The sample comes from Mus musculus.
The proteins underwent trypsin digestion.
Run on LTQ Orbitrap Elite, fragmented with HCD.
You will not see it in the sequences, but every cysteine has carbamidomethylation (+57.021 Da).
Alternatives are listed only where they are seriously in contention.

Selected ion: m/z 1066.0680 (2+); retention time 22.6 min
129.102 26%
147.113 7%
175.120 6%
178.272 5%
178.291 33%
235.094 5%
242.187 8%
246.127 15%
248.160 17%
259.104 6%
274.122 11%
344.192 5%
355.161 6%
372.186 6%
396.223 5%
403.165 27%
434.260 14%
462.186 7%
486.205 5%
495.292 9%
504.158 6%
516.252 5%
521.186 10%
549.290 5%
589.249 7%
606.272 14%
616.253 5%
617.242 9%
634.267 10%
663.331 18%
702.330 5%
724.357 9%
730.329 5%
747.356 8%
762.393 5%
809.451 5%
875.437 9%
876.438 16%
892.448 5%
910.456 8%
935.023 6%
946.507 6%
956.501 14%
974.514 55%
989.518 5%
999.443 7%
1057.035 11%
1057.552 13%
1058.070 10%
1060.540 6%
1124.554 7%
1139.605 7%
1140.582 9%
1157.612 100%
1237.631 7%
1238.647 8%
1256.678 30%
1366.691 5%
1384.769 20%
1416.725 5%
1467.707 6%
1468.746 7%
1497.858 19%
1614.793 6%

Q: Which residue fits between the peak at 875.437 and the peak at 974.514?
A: They sit 99.077 apart, and that matches valine (V) (residue mass 99.068).

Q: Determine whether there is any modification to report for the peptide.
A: No.

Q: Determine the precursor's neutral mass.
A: Neutral mass: 2130.121 Da; formula: (m/z − 1.00728) × 2.

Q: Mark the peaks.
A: {"y1": 147.113, "y2": 248.160, "y4": 434.260, "y5": 549.290, "y6": 663.331, "y7": 762.393, "y8": 876.438, "y9": 989.518, "y11": 1157.612, "y12": 1256.678, "y13": 1384.769, "y14": 1497.858, "y18++": 935.023, "b5": 521.186, "b6": 634.267, "b7": 747.356, "b8": 875.437, "b9": 974.514, "y1-H2O": 129.102, "y11-H2O": 1139.605, "y11-NH3": 1140.582, "b5-NH3": 504.158, "b6-H2O": 616.253, "b6-NH3": 617.242, "b7-NH3": 730.329, "b9-H2O": 956.501, "b12-NH3": 1238.647, "a2": 235.094, "a6": 606.272, "parent-NH3++": 1057.552, "LK internal": 242.187, "SNG internal": 259.104, "SNGI internal": 372.186, "PAIN internal": 396.223, "PAINV internal": 495.292}

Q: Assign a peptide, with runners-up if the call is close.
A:
1) MMSNGILKVPAINVNDSVTK, 99%
Another precursor seems to contribute: CLELFTELAEDKENYKK/2 at m/z 1065.53, with b2 274.122, b3 403.165, y6 809.451, y9 1124.554, y10 1237.631, y13 1614.793